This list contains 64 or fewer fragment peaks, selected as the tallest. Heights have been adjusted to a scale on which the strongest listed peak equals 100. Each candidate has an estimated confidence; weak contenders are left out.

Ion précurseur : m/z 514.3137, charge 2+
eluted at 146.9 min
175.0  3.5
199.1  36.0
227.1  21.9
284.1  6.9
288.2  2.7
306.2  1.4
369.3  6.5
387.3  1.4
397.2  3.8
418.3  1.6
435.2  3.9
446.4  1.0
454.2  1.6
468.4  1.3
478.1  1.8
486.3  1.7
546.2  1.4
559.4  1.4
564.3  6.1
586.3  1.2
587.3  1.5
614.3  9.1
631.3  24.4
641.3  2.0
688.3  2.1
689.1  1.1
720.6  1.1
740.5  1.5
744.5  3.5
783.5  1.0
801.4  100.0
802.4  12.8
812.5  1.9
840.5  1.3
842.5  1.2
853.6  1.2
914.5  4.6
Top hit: IIGLDEVLR
Match probability: 99%
Molecular formula: C46H82N12O14; Share of listed intensity explained: 83%; Protein's organism: Leishmania donovani; Observed mass: 1026.613 Da; Order not shown by the fragments: D5-E6
Annotation: y7 at 801.4 | a2 at 199.1 | y5 at 631.3 | b2 at 227.1 | y7 13C at 802.4 | y5-NH3 at 614.3 | b3 at 284.1 | y8 at 914.5 | b4 at 397.2 | y6 at 744.5 | y1 at 175.0 | y2 at 288.2 | b6 at 641.3

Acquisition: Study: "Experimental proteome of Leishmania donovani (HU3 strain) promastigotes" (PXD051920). The sample was obtained from Leishmania donovani. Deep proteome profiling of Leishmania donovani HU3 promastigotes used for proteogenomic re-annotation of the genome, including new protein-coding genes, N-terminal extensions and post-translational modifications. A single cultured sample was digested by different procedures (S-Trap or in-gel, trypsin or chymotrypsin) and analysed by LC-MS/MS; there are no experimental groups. Sample conditions: strain: HU3; material: promastigote cells; time: mid-logarithmic growth phase; medium: RPMI with 10% fetal bovine serum and hemin. The proteins had been digested by trypsin. Run on LTQ Orbitrap Velos. Fragment m/z values are accurate only to about 0.5.